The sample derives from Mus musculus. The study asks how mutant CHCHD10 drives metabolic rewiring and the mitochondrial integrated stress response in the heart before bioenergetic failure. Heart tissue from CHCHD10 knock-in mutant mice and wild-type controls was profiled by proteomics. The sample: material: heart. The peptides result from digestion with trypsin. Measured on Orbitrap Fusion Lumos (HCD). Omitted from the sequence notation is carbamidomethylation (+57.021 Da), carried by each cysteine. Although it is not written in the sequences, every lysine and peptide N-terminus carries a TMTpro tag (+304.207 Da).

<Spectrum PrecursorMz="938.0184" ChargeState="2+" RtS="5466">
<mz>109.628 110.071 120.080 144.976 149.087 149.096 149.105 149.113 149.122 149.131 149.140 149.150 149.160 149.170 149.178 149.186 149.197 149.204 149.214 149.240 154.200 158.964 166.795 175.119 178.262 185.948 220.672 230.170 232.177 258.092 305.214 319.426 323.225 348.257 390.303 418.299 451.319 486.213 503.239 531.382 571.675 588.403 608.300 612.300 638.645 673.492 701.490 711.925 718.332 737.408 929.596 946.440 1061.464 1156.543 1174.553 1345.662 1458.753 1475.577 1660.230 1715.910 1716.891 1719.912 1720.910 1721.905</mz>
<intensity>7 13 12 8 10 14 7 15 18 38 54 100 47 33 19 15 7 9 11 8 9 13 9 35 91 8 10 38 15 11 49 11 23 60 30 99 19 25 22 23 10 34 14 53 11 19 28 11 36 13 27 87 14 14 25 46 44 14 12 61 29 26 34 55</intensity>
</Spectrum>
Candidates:
1. LLGILDVENTPCAR (99%)
PTMs: only the fixed ones
Molecular formula: C75[13C]7H140N20[15N]2O25S
Calculated monoisotopic mass: 1874.0256 Da
Precursor mass error: -1.8 ppm
Matched intensity: 32%
Backbone bonds with an ion: 9 of 13
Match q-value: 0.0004
Protein match: Cytochrome c oxidase assembly protein COX20, mitochondrial (Cox20, Q9D7J4)
Protein's organism: Mus musculus
Precursor neutral mass: 1874.022 Da
Stretches of unproven order: V7-E8, N9-T10, P11-A13
Explained peaks:
175.119  y1
305.214  cleaved tag
390.303  a1
418.299  b1
486.213  y4-17
503.239  y4
531.382  b2
588.403  b3
673.492  a4
701.490  b4
718.332  y6
929.596  b6
946.440  y8
1061.464  y9
1156.543  y10-18
1174.553  y10